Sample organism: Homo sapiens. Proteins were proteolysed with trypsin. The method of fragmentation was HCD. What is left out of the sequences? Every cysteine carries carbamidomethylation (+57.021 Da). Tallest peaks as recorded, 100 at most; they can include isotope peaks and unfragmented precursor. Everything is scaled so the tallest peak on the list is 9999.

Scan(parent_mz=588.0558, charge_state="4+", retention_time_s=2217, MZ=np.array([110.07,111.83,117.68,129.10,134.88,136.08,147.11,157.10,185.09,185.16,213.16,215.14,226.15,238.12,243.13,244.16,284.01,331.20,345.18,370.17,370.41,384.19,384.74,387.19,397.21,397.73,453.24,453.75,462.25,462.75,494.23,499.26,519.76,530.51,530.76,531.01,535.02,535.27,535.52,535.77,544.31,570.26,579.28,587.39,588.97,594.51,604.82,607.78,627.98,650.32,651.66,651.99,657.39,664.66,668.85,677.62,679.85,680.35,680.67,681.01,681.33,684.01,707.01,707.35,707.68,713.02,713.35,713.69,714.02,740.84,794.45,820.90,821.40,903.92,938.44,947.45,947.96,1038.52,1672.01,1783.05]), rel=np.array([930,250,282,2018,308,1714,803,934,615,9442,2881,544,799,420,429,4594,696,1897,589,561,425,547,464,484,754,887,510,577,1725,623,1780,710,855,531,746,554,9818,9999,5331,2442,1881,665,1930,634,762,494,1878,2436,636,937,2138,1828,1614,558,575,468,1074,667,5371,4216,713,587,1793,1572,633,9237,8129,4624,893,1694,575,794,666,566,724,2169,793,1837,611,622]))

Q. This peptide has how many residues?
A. Length: 22 residues.

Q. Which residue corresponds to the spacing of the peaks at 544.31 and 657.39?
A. A residue mass of 113.08, that of leucine or isoleucine (L/I), matches the observed gap of 113.08.

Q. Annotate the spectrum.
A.
147.11: y1
244.16: y2
331.20: y3
544.31: y5
657.39: y6
794.45: y7
397.73: y7(2+)
462.25: y8(2+)
1038.52: y9
519.76: y9(2+)
604.82: y11(2+)
668.85: y12(2+)
627.98: y17(3+)
651.66: y18(3+)
680.67: y19(3+)
713.02: y20(3+)
535.02: y20(4+)
213.16: b2
129.10: y1-18
226.15: y2-18
157.10: y3-18(2+)
453.24: y8-18(2+)
185.16: a2
185.09: PS internal
370.17: PSAN internal
110.07: H immonium
453.75: y8-18(2+) isotope
462.75: y8(2+) isotope
535.27: y20(4+) isotope
535.52: y20(4+) 2nd isotope
535.77: y20(4+) 3rd isotope
681.01: y19(3+) isotope
681.33: y19(3+) 2nd isotope
713.35: y20(3+) isotope
713.69: y20(3+) 2nd isotope

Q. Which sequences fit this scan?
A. VIPSANKSSEQGLDEHINVSPK, probability 99%